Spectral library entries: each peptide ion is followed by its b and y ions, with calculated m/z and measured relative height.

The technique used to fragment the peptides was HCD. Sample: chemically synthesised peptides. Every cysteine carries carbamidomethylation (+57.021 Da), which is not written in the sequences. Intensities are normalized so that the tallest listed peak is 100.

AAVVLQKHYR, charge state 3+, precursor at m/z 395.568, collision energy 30
143.081	41	b2
175.119	19	y1
238.124	6	y3++
242.150	27	b3
302.172	4	y4++
338.182	24	y2
341.218	6	b4
366.201	18	y5++
422.743	100	y6++
472.277	99	y7++
475.241	64	y3
521.811	52	y8++
557.330	24	y9++
603.336	73	y4
731.395	73	y5
844.479	68	y6
943.547	14	y7

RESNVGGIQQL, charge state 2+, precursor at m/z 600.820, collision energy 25
132.102	11	y1
260.160	36	y2
286.151	2	b2
350.672	6	b7++
373.183	1	b3
388.219	16	y3
407.214	18	b8++
471.244	18	b9++
487.226	8	b4
535.273	39	b10++
586.294	36	b5
615.346	9	y6
643.316	17	b6
700.337	49	b7
714.414	2	y7
813.421	100	b8
941.480	92	b9
1069.538	7	b10

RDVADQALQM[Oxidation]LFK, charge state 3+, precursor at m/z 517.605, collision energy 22
147.113	24	y1
221.624	2	b4++
279.138	10	b5++
294.181	24	y2
341.683	7	y5++
343.167	38	b6++
371.204	11	b3
378.685	52	b7++
398.225	34	y6++
407.265	7	y3
433.744	14	y7++
435.227	13	b8++
442.241	23	b4
497.773	6	y8++
499.257	8	b9++
554.301	21	y4
557.268	37	b5
572.774	33	b10++
629.316	13	b11++
682.359	100	y5
685.326	68	b6
702.851	5	b12++
756.363	81	b7
795.443	80	y6
866.480	39	y7
869.448	9	b8
994.539	1	y8
997.506	3	b9
1144.542	2	b10

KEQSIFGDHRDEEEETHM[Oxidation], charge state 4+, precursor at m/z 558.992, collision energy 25
166.053	68	y1
258.145	4	b2
293.663	4	b5++
303.112	7	y2
367.198	4	b6++
386.203	4	b3
404.160	15	y3
438.546	8	b11+++
443.511	40	y10+++
453.222	3	b8++
473.235	45	b4
481.560	14	b12+++
500.860	25	y12+++
524.574	25	b13+++
533.202	10	y4
549.883	100	y13+++
567.589	17	b14+++
586.320	86	b5
587.578	2	y14+++
596.233	9	y9++
610.603	25	b15+++
616.588	10	y15+++
644.285	3	b16+++
659.274	12	y16+++
662.245	8	y5
664.762	34	y10++
689.972	25	b17+++
702.289	42	y17+++
722.276	17	y11++
733.388	5	b6
750.786	85	y12++
824.321	86	y13++
850.879	3	b14++
905.436	10	b8
915.400	3	b15++
924.379	5	y15++
965.924	9	b16++

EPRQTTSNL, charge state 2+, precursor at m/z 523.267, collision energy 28
132.102	55	y1
246.145	88	y2
333.177	29	y3
357.182	5	b6++
400.698	7	b7++
434.225	8	y4
457.720	19	b8++
511.262	8	b4
612.310	25	b5
713.358	51	b6
800.390	100	b7
819.432	8	y7
914.433	89	b8

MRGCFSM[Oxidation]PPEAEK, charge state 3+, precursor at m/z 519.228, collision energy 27
147.113	4	y1
173.089	1	b3++
253.104	1	b4++
287.148	1	y5++
288.149	1	b2
326.638	2	b5++
335.674	29	y6++
347.193	1	y3
370.154	8	b6++
409.192	4	y7++
443.672	7	b7++
452.708	1	y8++
476.235	2	y4
505.201	7	b4
526.242	1	y9++
573.288	15	y5
670.341	100	y6
712.818	1	y12++
739.301	12	b6
817.376	7	y7
886.337	12	b7
904.408	2	y8

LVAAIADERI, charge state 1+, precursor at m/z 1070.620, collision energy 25
288.203	14	y2
355.234	6	b4
417.246	100	y3
468.318	5	b5
532.273	4	y4
539.355	3	b6
603.310	2	y5
654.382	3	b7
783.425	2	b8
939.526	13	b9
957.536	65	y9

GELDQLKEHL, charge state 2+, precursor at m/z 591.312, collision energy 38
132.102	15	y1
187.071	100	b2
269.161	92	y2
300.155	12	b3
398.203	30	y3
415.182	8	b4
441.738	13	y7++
498.280	7	y8++
526.298	52	y4
543.241	4	b5
639.382	34	y5
656.325	5	b6
767.441	14	y6
882.468	44	y7
913.463	11	b8
995.552	13	y8

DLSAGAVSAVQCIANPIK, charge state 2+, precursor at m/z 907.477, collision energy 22
147.113	10	y1
229.118	6	b2
316.150	6	b3
357.250	45	y3
387.187	5	b4
444.209	3	b5
471.293	42	y4
515.246	34	b6
542.330	18	y5
614.314	46	b7
655.414	7	y6
701.346	16	b8
714.387	6	y14++
749.906	13	y15++
772.384	16	b9
793.422	24	y16++
815.444	23	y7
871.452	19	b10
943.503	38	y8
999.511	7	b11
1042.571	37	y9
1113.609	32	y10
1159.541	3	b12
1200.641	100	y11
1272.625	7	b13
1299.709	36	y12
1343.662	19	b14
1370.746	8	y13
1427.767	20	y14
1457.705	14	b15
1667.842	5	b17

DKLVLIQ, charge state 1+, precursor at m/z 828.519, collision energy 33
147.076	24	y1
244.129	53	b2
260.160	13	y2
357.213	89	b3
373.245	2	y3
456.282	100	b4
569.366	90	b5
682.450	46	b6

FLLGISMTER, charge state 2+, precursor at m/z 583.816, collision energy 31
175.119	6	y1
261.160	51	b2
304.162	1	y2
368.687	1	y6++
374.244	2	b3
405.209	4	y3
431.265	7	b4
453.739	2	y8++
536.250	8	y4
544.349	1	b5
623.282	52	y5
736.366	15	y6
793.387	88	y7
906.471	100	y8
1019.555	5	y9

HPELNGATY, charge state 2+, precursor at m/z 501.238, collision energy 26
182.081	99	y1
235.119	15	b2
283.129	78	y2
296.148	1	b5++
324.659	8	b6++
360.177	7	b7++
364.162	1	b3
410.701	19	b8++
477.246	4	b4
591.289	7	b5
648.310	30	b6
719.347	100	b7
767.357	1	y7
820.395	63	b8

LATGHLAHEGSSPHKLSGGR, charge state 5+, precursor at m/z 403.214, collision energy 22
185.128	58	b2
309.190	28	y6++
376.194	52	y4
377.720	9	y7++
426.246	25	y8++
450.229	19	y13+++
473.908	20	y14+++
489.278	69	y5
508.595	25	b15+++
511.602	37	y15+++
513.278	10	y10++
541.789	29	y11++
557.289	19	y16+++
576.296	100	y17+++
606.310	46	y12++
609.978	19	y18+++
617.373	16	y6

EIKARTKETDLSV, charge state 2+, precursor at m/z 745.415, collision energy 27
205.118	10	y2
243.134	4	b2
318.202	3	y3
442.266	4	b4
529.304	4	b9++
534.277	4	y5
586.817	32	b10++
598.367	3	b5
624.351	9	y11++
643.359	100	b11++
680.893	12	y12++
686.875	85	b12++
827.510	8	b7
956.552	11	b8
1057.600	4	b9
1119.600	5	y10
1172.627	10	b10
1247.695	7	y11
1285.711	3	b11